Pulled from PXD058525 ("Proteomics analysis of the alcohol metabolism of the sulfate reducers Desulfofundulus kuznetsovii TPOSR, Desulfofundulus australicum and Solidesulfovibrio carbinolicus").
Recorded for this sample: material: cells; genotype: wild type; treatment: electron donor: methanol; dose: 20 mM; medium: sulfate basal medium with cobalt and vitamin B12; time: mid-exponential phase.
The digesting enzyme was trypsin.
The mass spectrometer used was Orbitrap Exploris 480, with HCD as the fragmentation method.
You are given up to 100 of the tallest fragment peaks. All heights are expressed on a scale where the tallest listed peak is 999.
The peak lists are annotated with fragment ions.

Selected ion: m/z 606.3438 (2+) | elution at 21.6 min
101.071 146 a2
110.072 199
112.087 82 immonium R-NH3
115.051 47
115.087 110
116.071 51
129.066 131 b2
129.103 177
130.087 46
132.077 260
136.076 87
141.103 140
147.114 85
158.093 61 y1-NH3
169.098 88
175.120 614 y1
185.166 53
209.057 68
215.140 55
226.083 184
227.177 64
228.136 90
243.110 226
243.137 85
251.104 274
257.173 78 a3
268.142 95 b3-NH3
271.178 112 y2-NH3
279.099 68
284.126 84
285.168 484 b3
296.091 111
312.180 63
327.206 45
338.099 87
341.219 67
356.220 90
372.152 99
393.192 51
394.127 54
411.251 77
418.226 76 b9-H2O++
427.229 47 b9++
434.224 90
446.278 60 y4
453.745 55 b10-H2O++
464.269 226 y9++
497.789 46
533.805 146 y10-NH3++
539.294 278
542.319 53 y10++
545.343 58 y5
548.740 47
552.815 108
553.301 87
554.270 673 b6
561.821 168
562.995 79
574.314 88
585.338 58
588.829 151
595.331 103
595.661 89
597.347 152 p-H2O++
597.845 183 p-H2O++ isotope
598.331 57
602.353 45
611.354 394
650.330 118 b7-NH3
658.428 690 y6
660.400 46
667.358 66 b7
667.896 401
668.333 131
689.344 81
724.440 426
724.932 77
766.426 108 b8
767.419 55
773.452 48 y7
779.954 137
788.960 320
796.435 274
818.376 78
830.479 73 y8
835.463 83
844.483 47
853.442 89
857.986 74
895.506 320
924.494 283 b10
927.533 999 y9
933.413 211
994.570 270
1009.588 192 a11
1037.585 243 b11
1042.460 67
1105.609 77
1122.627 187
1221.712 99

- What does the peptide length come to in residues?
  It contains 12 residues.

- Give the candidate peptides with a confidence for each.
  GARPGDLVSAIR
P(correct): 90%
Competing matches: none
Apparently also in the isolation window: NQELLVQVVKEPTGHK/3 at m/z 607.01, with y1 147.114, b2 243.110, b3 372.152, y5 539.294, y7 796.435, y8 895.506, y9 994.570, y10 1122.627